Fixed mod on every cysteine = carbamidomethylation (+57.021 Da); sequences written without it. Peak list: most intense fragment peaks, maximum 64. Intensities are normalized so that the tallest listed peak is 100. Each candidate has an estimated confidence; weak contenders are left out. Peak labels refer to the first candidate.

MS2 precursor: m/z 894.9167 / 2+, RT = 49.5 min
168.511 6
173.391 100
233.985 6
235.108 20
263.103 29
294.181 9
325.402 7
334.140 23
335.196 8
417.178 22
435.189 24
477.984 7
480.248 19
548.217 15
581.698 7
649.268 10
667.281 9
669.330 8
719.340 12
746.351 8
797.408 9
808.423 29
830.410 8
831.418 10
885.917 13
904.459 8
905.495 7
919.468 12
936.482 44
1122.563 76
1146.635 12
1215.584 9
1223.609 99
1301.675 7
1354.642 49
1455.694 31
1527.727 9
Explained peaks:
294.18  y(2)+
480.25  y(4)+
808.42  y(7)+
936.48  y(8)+
1122.56  y(9)+
1223.61  y(10)+
1354.64  y(11)+
1455.69  y(12)+
263.10  b(2)+
334.14  b(3)+
435.19  b(4)+
667.28  b(6)+
719.34  y(12)-H2O++
417.18  b(4)-H2O+
548.22  b(5)-H2O+
649.27  b(6)-H2O+
235.11  a(2)+
885.92  precursor-H2O++
First choice: DFATMTWQNTIDAFK
Assignment confidence: secure
Not ruled out: n/a
Theoretical neutral mass: 1787.8189 Da | Matched intensity: 68% | Bonds covered: 9 of 14 | Species: Ferrimicrobium acidiphilum

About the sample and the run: The sample derives from Ferrimicrobium acidiphilum DSM 19497. The sample: run type: fraction series; strain: DSM 19497; material: cells; fraction: basic reverse phase fraction 02. Cleavage enzyme: trypsin. The spectra come from Orbitrap Fusion, and fragmentation was by HCD.